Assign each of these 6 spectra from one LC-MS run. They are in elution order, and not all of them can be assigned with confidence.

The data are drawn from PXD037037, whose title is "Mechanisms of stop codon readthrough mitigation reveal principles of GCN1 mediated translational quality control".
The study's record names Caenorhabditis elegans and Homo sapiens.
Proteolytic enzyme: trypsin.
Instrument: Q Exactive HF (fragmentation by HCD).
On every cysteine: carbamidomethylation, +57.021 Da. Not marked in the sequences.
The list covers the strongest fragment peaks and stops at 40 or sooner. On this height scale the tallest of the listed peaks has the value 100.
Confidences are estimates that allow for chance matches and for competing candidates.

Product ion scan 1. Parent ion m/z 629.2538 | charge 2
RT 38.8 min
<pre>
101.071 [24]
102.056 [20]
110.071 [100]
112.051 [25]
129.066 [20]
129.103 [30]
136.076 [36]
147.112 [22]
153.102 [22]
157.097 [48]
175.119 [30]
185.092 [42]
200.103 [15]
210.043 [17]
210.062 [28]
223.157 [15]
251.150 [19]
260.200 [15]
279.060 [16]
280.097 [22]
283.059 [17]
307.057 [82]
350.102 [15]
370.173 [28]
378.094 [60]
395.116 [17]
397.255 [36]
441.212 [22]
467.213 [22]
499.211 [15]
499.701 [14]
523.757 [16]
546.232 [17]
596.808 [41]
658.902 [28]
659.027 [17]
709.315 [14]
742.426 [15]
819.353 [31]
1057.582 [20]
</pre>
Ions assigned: none
Putative peptide: not identified
Measured neutral mass: 1256.493 Da

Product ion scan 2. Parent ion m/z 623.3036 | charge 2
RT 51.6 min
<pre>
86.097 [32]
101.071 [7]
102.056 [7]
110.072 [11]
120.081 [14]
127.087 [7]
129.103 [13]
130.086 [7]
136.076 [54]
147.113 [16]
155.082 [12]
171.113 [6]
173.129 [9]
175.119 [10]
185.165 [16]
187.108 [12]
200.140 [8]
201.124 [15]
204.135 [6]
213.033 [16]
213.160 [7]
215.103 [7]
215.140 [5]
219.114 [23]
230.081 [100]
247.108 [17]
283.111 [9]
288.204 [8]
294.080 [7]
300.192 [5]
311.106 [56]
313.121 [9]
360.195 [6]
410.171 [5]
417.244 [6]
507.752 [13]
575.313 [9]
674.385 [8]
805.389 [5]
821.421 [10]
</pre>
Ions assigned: y1 +K = 147.113, b2 +GP = 155.082, y1-H2O = 129.103, y1-NH3 = 130.086, a2 = 127.087, immonium L/I = 86.097, immonium E = 102.056, immonium H = 110.072, immonium Y = 136.076
Putative peptide: GPVMLEGYHDK
Conf.: 25%
Could also be: SLVHAQEM(+15.99)EGK at M+1, probability 15%
Different peptides fit this precursor.
Measured neutral mass: 1244.593 Da

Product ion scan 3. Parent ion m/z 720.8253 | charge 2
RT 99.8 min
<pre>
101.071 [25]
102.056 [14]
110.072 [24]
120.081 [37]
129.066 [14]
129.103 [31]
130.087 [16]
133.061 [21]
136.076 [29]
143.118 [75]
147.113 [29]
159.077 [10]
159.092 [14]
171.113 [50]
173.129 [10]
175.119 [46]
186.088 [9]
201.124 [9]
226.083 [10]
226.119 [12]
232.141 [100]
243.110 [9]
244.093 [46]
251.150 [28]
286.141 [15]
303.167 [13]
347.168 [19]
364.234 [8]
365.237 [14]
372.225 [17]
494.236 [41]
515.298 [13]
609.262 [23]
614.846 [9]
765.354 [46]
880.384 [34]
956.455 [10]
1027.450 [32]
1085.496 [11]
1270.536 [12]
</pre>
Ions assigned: none
Putative peptide: not identified
Measured neutral mass: 1439.636 Da

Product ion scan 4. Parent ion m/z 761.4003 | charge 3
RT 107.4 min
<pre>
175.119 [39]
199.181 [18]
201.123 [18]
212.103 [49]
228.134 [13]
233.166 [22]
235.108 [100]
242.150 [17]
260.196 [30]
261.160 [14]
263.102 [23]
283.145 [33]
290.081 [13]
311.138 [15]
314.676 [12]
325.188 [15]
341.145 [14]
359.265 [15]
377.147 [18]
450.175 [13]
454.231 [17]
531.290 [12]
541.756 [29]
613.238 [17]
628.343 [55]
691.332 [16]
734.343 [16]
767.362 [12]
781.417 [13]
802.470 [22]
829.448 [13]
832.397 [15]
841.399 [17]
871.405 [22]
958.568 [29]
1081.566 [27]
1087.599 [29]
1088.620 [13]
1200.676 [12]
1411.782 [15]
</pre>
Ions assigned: none
Putative peptide: no peptide assigned
Measured neutral mass: 2281.179 Da

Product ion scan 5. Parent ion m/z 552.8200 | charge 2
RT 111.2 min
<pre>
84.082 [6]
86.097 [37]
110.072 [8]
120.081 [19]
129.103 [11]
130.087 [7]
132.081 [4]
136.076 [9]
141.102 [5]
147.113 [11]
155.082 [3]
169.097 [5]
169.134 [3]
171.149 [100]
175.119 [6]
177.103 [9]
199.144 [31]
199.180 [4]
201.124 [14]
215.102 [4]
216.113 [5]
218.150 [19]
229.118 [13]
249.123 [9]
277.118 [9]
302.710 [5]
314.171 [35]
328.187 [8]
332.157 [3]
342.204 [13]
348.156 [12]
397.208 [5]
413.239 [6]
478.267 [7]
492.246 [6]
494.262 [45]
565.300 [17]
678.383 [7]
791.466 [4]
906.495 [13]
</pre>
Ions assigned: none
Putative peptide: no confident match
Measured neutral mass: 1103.625 Da

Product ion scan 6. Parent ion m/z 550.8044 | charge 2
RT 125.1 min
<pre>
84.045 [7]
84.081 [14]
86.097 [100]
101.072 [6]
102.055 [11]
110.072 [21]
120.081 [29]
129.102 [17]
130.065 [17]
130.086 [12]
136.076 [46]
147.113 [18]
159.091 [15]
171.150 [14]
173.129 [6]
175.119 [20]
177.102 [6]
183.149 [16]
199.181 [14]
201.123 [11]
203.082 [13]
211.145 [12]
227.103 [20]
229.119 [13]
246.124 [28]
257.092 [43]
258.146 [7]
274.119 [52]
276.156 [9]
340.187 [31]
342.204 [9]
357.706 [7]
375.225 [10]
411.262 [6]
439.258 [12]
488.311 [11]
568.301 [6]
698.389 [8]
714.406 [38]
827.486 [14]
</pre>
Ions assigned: none
Putative peptide: no peptide assigned
Measured neutral mass: 1099.594 Da